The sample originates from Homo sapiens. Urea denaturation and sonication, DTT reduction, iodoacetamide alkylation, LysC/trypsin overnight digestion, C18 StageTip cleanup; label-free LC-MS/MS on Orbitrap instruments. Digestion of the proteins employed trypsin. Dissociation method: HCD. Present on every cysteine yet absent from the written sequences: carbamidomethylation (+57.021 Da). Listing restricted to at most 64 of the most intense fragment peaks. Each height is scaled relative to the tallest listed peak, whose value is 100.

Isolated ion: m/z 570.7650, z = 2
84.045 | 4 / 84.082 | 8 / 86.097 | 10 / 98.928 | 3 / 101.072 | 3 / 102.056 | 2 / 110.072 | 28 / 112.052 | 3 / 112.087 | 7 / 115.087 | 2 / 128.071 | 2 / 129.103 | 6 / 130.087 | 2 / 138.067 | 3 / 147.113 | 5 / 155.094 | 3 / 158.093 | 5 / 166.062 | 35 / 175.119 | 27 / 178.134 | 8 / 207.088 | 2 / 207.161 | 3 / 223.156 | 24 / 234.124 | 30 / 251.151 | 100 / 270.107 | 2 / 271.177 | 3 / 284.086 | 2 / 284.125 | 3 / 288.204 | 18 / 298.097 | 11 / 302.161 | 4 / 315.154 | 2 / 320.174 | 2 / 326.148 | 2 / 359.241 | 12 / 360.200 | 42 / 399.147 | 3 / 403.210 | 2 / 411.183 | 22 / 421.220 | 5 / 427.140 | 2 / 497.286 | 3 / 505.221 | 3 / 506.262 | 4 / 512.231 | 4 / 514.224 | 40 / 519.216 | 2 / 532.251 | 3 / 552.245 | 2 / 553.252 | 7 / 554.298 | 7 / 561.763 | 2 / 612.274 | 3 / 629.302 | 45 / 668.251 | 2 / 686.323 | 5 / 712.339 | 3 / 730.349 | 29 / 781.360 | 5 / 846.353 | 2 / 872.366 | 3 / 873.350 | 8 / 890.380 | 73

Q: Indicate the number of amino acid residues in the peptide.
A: Residues: 10.

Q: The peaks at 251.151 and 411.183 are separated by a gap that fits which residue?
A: Here the gap is 160.032, a match for cysteine (C) with carbamidomethylation with its residue mass of 160.031.

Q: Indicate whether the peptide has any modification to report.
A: No, nothing to report.

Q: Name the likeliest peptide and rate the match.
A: LHCTPGDGQR
Confidence: very high, 99%
Lower-ranked matches: nothing close

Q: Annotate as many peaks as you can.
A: y1 (175.119), y3 (360.200), y5 (532.251), y6 (629.302), y6^2 (315.154), y7 (730.349), y8 (890.380), y9^2 (514.224), b2 (251.151), b3 (411.183), b4 (512.231), y1-NH3 (158.093), y6-NH3 (612.274), y7-H2O (712.339), y8-H2O (872.366), y8-NH3 (873.350), y9-H2O^2 (505.221), a2 (223.156), precursor-H2O^2 (561.763), internal PGD (270.107), internal HC (298.097), internal HCT (399.147), immonium Q-NH3 (84.045), immonium L/I (86.097), immonium Q (101.072), immonium H (110.072), immonium R-NH3 (112.087)

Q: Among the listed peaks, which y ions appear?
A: y1, y3, y5, y6, y7, y8 and y9.

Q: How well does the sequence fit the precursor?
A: Calculated m/z 570.7644 implies an error of +1.1 ppm.

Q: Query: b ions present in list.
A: b2, b3 and b4.